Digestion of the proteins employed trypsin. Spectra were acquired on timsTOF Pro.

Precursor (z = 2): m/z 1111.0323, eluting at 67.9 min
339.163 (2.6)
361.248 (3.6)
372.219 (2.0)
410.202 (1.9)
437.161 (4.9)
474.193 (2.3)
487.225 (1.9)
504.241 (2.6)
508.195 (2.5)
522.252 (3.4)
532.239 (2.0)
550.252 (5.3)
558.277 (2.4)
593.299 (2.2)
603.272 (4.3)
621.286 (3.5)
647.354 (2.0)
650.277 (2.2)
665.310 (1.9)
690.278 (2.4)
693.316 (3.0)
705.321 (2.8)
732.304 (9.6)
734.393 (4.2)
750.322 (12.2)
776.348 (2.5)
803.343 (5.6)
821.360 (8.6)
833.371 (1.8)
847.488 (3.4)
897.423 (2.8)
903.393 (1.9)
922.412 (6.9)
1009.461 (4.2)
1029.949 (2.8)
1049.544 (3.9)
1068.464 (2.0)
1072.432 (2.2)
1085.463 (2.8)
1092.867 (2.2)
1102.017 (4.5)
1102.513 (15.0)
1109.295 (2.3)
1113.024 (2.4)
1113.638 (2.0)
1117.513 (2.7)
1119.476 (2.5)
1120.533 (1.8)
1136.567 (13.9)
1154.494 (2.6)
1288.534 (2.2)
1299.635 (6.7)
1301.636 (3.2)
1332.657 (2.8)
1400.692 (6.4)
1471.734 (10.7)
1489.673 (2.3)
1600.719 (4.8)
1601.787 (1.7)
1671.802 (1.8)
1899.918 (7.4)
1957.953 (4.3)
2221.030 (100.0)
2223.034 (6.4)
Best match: TYGDIAEATYSDSLSTANTLK - 0.99
Modified residues: none | Molecular formula: C95H149N23O38 | Calculated mass: 2220.0434 Da | Precursor error: +3.0 ppm | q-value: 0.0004 | Residues the ladder does not order: T1-G3, D12-S13, S15-N18, T19-K21
Annotated peaks: 361.248 is y3, 437.161 is b4, 522.252 is a5, 532.239 is b5-H2O, 550.252 is b5, 603.272 is b6-H2O, 621.286 is b6, 734.393 is y7, 750.322 is b7, 803.343 is b8-H2O, 821.360 is b8, 847.488 is y8, 922.412 is b9, 1049.544 is y10, 1085.463 is b10, 1102.017 is precursor-H2O++, 1102.513 is precursor-NH3++, 1136.567 is y11, 1154.494 is b11-H2O, 1299.635 is y12, 1400.692 is y13, 1471.734 is y14, 1671.802 is y16, 1899.918 is y18, 2221.030 is precursor